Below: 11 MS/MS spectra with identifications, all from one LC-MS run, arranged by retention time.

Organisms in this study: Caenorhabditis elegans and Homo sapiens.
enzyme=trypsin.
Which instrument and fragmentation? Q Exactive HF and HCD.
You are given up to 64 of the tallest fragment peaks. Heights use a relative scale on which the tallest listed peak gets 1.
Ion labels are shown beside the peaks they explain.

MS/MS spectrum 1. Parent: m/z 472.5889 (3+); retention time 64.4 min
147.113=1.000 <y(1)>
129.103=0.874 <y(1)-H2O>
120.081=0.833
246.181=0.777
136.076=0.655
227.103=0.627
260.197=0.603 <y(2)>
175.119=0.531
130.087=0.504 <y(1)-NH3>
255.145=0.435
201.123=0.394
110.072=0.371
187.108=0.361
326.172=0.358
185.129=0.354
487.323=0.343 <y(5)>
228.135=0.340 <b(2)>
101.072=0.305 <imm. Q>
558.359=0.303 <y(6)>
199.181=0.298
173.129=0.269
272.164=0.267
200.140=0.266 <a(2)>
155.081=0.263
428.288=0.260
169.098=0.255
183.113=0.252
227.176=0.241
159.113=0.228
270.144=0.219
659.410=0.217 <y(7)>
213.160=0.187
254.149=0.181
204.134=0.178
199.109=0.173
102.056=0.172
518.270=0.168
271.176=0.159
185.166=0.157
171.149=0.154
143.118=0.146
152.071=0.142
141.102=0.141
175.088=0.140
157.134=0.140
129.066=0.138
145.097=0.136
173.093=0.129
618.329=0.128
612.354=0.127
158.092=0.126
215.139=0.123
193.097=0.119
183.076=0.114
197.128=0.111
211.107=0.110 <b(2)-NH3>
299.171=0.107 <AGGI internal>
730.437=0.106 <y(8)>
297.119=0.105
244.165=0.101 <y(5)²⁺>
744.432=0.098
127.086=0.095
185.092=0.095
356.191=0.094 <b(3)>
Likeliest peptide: LNQDSQATAGGILK
Certainty: 0.99
Also possible: none
Cleavages seen: 8 of 13

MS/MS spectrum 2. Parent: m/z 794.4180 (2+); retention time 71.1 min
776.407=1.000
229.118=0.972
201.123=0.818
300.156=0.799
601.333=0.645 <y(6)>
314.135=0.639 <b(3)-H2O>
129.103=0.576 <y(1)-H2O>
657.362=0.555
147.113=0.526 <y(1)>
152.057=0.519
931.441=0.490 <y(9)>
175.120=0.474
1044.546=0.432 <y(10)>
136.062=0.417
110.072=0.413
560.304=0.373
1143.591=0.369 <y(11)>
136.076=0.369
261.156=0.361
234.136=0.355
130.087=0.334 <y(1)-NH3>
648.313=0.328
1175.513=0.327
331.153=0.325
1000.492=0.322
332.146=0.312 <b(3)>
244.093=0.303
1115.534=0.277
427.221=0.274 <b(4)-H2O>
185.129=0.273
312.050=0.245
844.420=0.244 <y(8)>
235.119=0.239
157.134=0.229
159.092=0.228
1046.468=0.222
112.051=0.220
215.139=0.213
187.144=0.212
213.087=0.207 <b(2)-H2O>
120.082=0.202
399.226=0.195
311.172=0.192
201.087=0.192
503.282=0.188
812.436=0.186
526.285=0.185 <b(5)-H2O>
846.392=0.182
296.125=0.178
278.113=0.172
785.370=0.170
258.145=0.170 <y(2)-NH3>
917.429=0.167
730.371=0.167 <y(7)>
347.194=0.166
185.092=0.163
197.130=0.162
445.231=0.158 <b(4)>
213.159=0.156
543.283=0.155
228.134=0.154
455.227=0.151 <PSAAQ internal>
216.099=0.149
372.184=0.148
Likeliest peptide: ETTIVLSNEPSAAQK
Certainty: 0.99
Also possible: none
Cleavages seen: 8 of 14

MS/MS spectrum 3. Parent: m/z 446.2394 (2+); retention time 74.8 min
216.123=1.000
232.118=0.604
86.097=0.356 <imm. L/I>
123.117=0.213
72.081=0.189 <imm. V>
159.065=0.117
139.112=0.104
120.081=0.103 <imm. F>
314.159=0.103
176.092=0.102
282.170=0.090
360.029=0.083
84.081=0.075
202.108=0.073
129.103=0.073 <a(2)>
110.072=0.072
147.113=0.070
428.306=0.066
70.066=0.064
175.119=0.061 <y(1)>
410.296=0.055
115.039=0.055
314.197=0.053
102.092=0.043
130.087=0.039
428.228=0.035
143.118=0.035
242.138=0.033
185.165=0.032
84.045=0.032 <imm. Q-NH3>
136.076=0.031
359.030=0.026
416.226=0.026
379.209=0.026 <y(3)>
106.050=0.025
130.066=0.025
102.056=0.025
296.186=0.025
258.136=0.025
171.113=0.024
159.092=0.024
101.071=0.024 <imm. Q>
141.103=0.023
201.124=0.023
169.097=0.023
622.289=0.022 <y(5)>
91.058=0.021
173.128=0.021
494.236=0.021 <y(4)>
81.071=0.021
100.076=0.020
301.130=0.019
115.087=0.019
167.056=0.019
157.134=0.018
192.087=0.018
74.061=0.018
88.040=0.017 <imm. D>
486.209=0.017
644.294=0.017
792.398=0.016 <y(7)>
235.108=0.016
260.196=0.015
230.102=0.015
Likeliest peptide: VGLQDFGR
Certainty: 0.98
Also possible: none
Cleavages seen: 5 of 7

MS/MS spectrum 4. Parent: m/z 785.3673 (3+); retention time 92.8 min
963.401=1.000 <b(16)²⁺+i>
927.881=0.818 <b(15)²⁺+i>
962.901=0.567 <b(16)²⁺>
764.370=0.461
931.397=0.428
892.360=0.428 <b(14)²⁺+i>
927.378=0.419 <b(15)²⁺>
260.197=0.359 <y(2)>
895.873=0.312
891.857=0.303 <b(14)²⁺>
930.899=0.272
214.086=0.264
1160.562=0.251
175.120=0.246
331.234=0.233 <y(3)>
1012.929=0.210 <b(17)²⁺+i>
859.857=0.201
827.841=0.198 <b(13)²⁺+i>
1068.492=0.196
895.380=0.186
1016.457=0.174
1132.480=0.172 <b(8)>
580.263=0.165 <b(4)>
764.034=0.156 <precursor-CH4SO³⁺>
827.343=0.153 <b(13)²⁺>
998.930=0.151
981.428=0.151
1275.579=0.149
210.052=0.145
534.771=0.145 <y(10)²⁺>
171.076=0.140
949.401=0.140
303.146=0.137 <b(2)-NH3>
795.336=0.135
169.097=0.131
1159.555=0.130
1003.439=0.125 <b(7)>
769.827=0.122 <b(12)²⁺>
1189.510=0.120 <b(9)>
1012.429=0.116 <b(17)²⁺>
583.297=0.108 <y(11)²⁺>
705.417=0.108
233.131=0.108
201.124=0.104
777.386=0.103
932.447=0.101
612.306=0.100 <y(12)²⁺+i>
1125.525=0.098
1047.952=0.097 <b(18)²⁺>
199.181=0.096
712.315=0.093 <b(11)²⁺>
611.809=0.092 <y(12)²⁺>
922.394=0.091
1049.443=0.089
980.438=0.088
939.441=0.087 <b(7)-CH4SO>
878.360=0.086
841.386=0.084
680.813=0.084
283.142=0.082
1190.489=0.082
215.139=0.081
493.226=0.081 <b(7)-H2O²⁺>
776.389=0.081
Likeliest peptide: YRMEM[+15.9949]LYEGPHDDEAAVAIK
Certainty: 0.95
Also possible: none
Cleavages seen: 13 of 19

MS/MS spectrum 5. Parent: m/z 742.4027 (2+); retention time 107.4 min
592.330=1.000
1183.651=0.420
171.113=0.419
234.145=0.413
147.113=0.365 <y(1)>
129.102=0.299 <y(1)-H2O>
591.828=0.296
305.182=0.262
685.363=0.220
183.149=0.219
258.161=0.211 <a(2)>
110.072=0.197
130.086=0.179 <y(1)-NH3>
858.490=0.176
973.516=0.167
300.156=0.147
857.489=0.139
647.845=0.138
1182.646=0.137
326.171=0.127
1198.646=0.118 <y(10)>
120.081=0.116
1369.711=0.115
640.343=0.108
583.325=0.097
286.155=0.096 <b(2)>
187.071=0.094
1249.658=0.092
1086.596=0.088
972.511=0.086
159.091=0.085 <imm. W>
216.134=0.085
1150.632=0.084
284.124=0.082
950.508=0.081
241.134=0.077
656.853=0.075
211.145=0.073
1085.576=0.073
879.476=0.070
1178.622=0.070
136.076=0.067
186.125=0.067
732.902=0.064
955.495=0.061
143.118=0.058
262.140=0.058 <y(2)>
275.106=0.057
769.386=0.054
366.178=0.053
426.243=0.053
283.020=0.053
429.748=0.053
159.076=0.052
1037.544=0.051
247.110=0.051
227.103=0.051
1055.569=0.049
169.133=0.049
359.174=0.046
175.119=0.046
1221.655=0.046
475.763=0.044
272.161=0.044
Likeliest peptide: WVIDNPRELVDK
Certainty: 0.90
Also possible: none
Cleavages seen: 3 of 11

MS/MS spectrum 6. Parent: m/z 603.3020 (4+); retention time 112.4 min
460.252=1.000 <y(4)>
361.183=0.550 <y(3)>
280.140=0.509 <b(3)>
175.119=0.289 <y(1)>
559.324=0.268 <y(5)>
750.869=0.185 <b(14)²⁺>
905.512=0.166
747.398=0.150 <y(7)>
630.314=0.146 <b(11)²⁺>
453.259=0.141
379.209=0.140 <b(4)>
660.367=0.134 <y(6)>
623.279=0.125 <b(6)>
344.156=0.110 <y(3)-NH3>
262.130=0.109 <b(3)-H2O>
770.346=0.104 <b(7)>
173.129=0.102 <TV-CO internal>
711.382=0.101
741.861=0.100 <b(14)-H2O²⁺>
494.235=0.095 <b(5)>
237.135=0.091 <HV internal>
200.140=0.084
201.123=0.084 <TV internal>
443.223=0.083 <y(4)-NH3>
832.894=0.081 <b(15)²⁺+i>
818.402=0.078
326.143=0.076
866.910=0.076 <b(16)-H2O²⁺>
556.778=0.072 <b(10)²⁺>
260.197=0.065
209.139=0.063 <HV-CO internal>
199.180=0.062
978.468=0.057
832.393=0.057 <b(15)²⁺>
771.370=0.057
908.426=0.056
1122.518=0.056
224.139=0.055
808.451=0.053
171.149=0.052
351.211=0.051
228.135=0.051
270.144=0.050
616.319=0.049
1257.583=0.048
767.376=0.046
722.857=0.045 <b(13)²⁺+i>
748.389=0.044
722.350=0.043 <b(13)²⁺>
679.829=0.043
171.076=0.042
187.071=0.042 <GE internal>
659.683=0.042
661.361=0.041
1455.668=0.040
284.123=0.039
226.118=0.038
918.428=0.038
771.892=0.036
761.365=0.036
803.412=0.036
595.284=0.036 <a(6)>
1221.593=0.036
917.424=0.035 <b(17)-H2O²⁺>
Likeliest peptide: AAHVDEFVSRFPSGYSTVVGER
Certainty: 0.99
Also possible: none
Cleavages seen: 15 of 21

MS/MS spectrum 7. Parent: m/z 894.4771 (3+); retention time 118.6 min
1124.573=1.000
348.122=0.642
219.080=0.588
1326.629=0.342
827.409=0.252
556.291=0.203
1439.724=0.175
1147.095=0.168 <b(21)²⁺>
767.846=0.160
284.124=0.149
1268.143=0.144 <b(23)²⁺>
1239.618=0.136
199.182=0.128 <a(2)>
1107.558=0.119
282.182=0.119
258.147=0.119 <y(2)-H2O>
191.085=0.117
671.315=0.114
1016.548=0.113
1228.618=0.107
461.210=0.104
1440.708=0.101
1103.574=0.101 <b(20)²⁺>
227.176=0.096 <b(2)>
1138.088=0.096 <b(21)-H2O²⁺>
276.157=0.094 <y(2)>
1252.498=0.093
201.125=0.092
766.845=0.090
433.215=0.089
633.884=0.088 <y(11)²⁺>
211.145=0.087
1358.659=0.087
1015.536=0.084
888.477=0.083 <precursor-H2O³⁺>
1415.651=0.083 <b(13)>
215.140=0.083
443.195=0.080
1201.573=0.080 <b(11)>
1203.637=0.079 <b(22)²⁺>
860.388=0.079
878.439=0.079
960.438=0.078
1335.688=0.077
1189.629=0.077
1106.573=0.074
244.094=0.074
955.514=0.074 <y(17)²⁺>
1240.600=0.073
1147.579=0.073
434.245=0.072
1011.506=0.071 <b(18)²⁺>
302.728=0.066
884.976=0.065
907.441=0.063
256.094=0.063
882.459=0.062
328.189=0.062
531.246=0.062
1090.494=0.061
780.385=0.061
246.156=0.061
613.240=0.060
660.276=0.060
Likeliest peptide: LLAETEDARSDVDRHLTVIASLEK
Certainty: 0.90
Also possible: none
Cleavages seen: 9 of 23

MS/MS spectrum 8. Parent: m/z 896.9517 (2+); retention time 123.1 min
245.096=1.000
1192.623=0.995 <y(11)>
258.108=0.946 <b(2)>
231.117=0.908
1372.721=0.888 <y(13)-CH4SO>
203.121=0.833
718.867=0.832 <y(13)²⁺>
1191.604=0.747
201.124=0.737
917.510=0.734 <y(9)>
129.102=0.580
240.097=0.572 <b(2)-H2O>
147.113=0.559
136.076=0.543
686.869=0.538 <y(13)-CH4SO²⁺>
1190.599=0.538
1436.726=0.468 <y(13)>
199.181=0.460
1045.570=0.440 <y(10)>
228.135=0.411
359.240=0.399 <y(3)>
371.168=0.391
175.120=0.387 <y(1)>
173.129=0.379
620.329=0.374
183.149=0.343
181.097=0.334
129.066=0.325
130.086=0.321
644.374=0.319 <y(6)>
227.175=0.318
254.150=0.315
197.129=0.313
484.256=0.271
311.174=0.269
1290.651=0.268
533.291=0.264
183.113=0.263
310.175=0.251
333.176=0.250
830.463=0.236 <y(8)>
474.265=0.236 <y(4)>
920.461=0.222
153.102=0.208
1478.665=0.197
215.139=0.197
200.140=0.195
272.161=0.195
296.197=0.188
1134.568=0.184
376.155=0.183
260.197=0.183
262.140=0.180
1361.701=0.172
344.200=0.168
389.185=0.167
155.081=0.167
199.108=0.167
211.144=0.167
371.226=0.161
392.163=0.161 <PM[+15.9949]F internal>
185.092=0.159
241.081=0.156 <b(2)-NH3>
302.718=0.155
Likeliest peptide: EQVPM[+15.9949]FQSSVAVDLAR
Certainty: 0.99
Also possible: none
Cleavages seen: 10 of 15
Probable second peptide in the scan: MVLSAVGGGVSNVSSLADK [z=2] - 147.113 -> y(1), 231.117 -> b(2), 262.140 -> y(2), 333.176 -> y(3), 344.200 -> b(3), 533.291 -> y(5), 620.329 -> y(6), 1190.599 -> y(13)

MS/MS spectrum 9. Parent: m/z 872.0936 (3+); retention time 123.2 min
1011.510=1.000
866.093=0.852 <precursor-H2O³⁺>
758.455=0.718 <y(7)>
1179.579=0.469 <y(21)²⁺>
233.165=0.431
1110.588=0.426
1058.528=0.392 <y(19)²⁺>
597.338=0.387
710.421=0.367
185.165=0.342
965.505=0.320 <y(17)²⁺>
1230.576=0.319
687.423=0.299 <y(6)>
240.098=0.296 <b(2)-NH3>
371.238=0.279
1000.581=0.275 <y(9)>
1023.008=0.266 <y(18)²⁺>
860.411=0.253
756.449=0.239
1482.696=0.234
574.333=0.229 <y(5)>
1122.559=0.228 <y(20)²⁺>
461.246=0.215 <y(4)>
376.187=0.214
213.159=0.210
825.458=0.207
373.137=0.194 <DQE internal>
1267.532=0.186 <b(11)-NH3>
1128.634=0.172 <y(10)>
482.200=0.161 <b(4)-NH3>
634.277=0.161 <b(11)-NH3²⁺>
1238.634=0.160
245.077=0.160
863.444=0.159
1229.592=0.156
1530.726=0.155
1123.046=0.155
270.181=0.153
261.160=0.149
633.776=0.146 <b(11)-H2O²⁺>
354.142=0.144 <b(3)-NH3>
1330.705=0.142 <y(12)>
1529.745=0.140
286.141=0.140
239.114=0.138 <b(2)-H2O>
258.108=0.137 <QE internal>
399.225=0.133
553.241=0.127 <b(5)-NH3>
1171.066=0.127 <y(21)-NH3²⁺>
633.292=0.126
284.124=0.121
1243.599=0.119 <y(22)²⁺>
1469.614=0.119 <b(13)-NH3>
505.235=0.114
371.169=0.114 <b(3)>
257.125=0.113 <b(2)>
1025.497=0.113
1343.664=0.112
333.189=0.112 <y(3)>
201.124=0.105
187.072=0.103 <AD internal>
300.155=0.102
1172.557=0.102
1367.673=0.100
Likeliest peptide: QQNQADQERADMAQEIALLQASR
Certainty: 0.99
Also possible: none
Cleavages seen: 14 of 22
Probable second peptide in the scan: FLDEQVGEDLPEPVR [z=2] - 261.160 -> b(2), 371.238 -> y(3), 376.187 -> b(3), 597.338 -> y(5), 633.292 -> b(5), 710.421 -> y(6), 1011.510 -> y(9), 1110.588 -> y(10), 1238.634 -> y(11)

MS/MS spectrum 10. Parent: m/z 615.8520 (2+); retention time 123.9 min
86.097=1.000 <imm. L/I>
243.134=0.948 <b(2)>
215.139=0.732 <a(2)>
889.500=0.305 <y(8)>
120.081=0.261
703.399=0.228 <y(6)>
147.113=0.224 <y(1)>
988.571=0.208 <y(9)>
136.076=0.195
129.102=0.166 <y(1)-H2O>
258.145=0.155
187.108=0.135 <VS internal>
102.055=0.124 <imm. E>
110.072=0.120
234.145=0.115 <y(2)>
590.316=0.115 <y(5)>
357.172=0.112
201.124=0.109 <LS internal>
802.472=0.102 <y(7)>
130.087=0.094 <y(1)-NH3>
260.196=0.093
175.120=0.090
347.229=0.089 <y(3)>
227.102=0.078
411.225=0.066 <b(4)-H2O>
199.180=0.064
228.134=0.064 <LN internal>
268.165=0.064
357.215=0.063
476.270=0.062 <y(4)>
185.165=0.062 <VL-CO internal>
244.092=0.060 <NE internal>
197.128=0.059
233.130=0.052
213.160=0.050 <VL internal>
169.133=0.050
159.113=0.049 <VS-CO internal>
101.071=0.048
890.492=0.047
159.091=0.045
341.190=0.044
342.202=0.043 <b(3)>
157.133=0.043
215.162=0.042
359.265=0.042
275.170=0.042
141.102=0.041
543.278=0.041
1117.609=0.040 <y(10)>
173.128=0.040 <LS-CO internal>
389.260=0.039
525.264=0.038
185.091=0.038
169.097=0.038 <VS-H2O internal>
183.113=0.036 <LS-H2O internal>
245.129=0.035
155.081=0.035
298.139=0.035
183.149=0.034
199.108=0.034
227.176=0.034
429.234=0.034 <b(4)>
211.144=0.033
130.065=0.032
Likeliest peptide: LEVSVLNELSK
Certainty: 0.99
Also possible: none
Cleavages seen: 10 of 10

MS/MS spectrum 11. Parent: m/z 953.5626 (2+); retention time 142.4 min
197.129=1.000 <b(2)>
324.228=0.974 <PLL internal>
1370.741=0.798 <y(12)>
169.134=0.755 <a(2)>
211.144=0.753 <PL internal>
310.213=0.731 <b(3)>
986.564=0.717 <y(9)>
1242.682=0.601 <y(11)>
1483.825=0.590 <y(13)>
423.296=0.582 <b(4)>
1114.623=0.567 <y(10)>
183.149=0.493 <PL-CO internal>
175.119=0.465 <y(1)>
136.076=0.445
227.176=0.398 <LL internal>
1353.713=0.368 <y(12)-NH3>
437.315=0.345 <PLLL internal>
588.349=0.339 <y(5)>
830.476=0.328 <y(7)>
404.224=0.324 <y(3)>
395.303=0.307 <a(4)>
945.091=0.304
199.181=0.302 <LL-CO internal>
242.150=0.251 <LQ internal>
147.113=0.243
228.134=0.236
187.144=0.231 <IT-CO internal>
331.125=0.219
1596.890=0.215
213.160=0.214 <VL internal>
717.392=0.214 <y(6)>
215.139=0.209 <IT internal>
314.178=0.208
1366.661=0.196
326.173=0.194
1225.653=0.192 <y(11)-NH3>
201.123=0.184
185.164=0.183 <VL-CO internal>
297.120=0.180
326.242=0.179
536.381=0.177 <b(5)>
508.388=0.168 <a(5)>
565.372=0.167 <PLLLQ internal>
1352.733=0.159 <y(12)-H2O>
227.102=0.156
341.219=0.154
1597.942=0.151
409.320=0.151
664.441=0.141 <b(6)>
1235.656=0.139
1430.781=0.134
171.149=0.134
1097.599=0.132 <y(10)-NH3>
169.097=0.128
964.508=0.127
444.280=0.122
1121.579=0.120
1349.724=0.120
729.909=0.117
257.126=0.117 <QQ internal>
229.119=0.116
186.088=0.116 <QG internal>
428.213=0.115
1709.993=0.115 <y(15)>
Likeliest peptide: VPLLLQQQGVLEAITQR
Certainty: 0.99
Also possible: none
Cleavages seen: 12 of 16